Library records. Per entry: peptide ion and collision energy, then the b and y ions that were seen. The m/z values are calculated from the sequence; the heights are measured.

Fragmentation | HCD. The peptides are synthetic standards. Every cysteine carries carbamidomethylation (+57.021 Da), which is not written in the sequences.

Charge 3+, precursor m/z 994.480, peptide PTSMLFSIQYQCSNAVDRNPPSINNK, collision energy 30
```
147.113 = 6% y1
199.108 = 49% b2
261.156 = 25% y2
286.140 = 80% b3
375.199 = 50% y3
417.180 = 88% b4
488.283 = 9% y4
520.286 = 6% y9++
530.264 = 60% b5
575.315 = 6% y5
672.367 = 26% y6
677.333 = 32% b6
764.365 = 10% b7
769.420 = 100% y7
843.405 = 8% y15++
883.463 = 8% y8
907.434 = 17% y16++
988.966 = 35% y17++
1005.507 = 7% b9
1039.564 = 31% y9
1052.995 = 39% y18++
1109.537 = 20% y19++
1153.053 = 49% y20++
1226.587 = 39% y21++
1283.129 = 17% y22++
1324.697 = 9% y12
```

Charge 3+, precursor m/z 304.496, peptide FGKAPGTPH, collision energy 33
```
156.077 = 75% y1
205.097 = 3% b2
253.130 = 100% y2
254.629 = 12% y5++
333.192 = 3% b3
354.177 = 4% y3
404.229 = 15% b4
411.199 = 8% y4
508.251 = 24% y5
579.289 = 5% y6
```

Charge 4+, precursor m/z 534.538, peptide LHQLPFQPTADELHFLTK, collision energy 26
```
147.113 = 3% y1
246.650 = 1% b4++
248.160 = 5% y2
251.150 = 5% b2
295.176 = 17% b5++
323.190 = 1% y5++
361.245 = 2% y3
368.711 = 6% b6++
379.209 = 9% b3
379.732 = 2% y6++
392.208 = 1% y10+++
424.559 = 23% y11+++
432.740 = 9% b7++
444.253 = 1% y7++
492.293 = 28% b4
501.766 = 2% y8++
508.313 = 5% y4
537.285 = 5% y9++
543.279 = 3% b14+++
548.619 = 1% y14+++
587.809 = 9% y10++
589.346 = 7% b5
636.335 = 100% y11++
645.372 = 5% y5
700.364 = 1% y12++
736.414 = 15% b6
758.456 = 2% y6
864.473 = 5% b7
887.499 = 2% y7
1002.525 = 3% y8
1073.563 = 6% y9
1174.610 = 3% y10
```

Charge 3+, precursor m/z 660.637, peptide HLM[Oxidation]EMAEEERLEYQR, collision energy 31
```
175.119 = 27% y1
251.150 = 89% b2
432.738 = 12% y6++
466.241 = 12% y3
497.259 = 38% y7++
561.781 = 15% y8++
595.283 = 6% y4
626.302 = 5% y9++
636.771 = 2% b10++
658.269 = 2% b5
661.820 = 12% y10++
708.367 = 7% y5
727.341 = 11% y11++
729.306 = 3% b6
757.834 = 8% b12++
791.862 = 17% y12++
865.380 = 100% y13++
903.395 = 4% b14++
921.922 = 42% y14++
987.391 = 4% b8
```

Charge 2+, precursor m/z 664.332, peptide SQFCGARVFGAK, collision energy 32
```
147.113 = 54% y1
216.098 = 100% b2
218.150 = 11% y2
275.171 = 20% y3
363.166 = 15% b3
422.240 = 17% y4
521.308 = 6% y5
556.787 = 44% y10++
620.816 = 10% y11++
805.468 = 32% y8
807.357 = 6% b7
906.425 = 6% b8
965.499 = 55% y9
1053.493 = 11% b9
1110.515 = 6% b10
1112.567 = 71% y10
1181.552 = 19% b11
```

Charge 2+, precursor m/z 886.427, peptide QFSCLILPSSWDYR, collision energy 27
```
175.119 = 1% y1
276.134 = 8% b2
338.182 = 11% y2
363.166 = 5% b3
453.209 = 2% y3
512.248 = 1% y8++
523.197 = 3% b4
636.281 = 8% b5
639.289 = 1% y4
726.321 = 2% y5
749.365 = 12% b6
813.353 = 3% y6
862.449 = 6% b7
910.405 = 100% y7
1023.489 = 52% y8
1136.573 = 23% y9
1249.658 = 8% y10
1409.688 = 4% y11
1496.720 = 7% y12
```

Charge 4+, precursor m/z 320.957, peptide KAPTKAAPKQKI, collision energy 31
```
132.102 = 28% y1
200.139 = 13% b2
260.197 = 29% y2
297.192 = 14% b3
299.190 = 10% b6++
307.205 = 100% y5++
342.724 = 19% y6++
361.229 = 51% y10+++
378.242 = 19% y7++
383.235 = 9% b8++
384.908 = 13% y11+++
388.255 = 21% y3
398.240 = 43% b4
442.290 = 27% y8++
492.814 = 26% y9++
516.350 = 22% y4
541.340 = 13% y10++
597.372 = 15% b6
613.403 = 57% y5
684.440 = 23% y6
755.477 = 16% y7
```

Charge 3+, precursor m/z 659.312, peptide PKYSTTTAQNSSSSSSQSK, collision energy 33
```
147.113 = 6% y1
226.155 = 47% b2
234.145 = 25% y2
339.676 = 1% b6++
355.669 = 3% y7++
362.203 = 11% y3
389.218 = 15% b3
425.719 = 6% b8++
442.701 = 2% y9++
449.235 = 26% y4
476.250 = 11% b4
489.748 = 19% b9++
499.723 = 2% y10++
536.267 = 35% y5
546.770 = 15% b10++
563.752 = 8% y11++
577.298 = 11% b5
590.286 = 15% b11++
599.271 = 3% y12++
623.299 = 61% y6
678.346 = 17% b6
710.332 = 99% y7
779.393 = 25% b7
797.364 = 100% y8
850.430 = 38% b8
884.396 = 70% y9
978.489 = 23% b9
998.439 = 57% y10
1126.497 = 9% y11
1179.564 = 2% b11
1197.534 = 4% y12
```